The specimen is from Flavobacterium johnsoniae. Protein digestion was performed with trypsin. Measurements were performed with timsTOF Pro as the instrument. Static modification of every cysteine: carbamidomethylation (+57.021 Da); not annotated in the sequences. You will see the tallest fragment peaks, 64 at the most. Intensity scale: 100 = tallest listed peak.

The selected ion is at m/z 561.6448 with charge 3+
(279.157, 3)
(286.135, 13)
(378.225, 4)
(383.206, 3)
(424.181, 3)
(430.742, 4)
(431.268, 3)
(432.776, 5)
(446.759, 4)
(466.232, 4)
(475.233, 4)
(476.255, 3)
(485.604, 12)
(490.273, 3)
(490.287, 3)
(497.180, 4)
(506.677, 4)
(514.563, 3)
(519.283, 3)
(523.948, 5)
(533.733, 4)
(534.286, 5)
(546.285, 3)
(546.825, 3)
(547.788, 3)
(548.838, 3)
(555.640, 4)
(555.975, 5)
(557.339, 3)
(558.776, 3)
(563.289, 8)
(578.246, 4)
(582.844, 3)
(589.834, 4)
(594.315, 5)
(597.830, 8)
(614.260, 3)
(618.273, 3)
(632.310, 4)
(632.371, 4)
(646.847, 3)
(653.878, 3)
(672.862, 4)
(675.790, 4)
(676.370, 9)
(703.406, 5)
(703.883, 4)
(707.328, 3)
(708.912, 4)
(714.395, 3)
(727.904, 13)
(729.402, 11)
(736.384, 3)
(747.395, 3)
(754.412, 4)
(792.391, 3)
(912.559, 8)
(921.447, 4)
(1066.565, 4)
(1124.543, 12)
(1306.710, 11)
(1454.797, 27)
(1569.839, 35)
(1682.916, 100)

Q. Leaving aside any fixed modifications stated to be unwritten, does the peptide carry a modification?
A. Negative.

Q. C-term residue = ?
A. Residue: lysine (K).

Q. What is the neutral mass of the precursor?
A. The neutral mass is 1681.913 Da, from (m/z − 1.00728) × 3.

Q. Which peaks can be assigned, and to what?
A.
430.74: b_7^2
485.60: y_12^3
523.95: y_13^3
555.64: p-H2O^3
555.98: p-NH3^3
563.29: y_5
597.83: y_10^2
676.37: y_6
727.90: y_12^2
921.45: y_8-NH3
1066.57: y_9
1306.71: b_11
1454.80: y_12
1569.84: y_13
1682.92: p

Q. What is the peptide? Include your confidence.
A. LDFIKKDFLADVMK, 0.99